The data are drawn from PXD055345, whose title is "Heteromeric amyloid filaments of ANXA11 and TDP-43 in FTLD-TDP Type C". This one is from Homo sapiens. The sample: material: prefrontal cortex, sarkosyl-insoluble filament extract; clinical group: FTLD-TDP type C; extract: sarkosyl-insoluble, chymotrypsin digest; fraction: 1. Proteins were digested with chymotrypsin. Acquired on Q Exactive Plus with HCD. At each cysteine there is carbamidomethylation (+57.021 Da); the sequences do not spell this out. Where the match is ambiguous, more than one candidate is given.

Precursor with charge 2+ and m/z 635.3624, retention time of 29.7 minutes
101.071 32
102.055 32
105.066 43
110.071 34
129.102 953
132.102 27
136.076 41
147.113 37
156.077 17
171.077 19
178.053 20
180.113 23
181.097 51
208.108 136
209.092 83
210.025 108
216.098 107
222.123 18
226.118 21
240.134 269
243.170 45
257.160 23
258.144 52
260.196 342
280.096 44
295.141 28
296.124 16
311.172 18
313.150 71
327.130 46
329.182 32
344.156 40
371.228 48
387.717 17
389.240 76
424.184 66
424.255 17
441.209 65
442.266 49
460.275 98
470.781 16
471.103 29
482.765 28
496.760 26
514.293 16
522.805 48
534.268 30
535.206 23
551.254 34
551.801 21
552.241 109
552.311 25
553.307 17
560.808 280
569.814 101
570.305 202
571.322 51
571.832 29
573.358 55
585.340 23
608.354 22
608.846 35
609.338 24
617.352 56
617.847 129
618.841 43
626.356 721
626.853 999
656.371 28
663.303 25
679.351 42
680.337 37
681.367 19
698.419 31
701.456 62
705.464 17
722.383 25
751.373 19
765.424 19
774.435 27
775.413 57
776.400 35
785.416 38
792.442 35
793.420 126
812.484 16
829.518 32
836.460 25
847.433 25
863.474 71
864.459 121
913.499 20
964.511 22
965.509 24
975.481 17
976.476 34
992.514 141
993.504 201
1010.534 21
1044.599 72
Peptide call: QPSQQKLAEKL (99%)
PTMs: none | Formula: C55H96N16O18 | Calculated mass: 1268.7089 Da | Cleavages seen: 9 of 10 | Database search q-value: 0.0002 | Neutral mass: 1268.710 Da | Residues the ladder does not order: Q1-P2
Peak identities:
ion	m/z
a(1)	101.071
imm. E	102.055
y(1)	132.102
b(2)-H2O	208.108
b(2)-NH3	209.092
SQ internal	216.098
b(2)	226.118
EK-H2O internal	240.134
y(2)-NH3	243.170
QK internal	257.160
EK internal	258.144
y(2)	260.196
b(3)-H2O	295.141
b(3)-NH3	296.124
AEK-H2O internal	311.172
b(3)	313.150
AEK internal	329.182
SQQ internal	344.156
y(3)-H2O	371.228
y(3)	389.240
b(4)-NH3	424.184
b(4)	441.209
y(4)-H2O	442.266
y(4)	460.275
y(8)-NH3(2+)	470.781
b(9)-H2O(2+)	496.760
y(9)-NH3(2+)	514.293
y(9)(2+)	522.805
b(5)-H2O	551.254
b(5)-NH3	552.241
b(10)-H2O(2+)	560.808
b(10)(2+)	569.814
y(5)	573.358
prec-H2O(2+)	626.356
prec-NH3(2+)	626.853
b(6)-H2O	679.351
b(6)-NH3	680.337
y(6)	701.456
b(7)-H2O	792.442
b(7)-NH3	793.420
y(7)-NH3	812.484
y(7)	829.518
b(8)-H2O	863.474
b(8)-NH3	864.459
b(9)-H2O	992.514
b(9)-NH3	993.504
b(9)	1010.534
y(9)	1044.599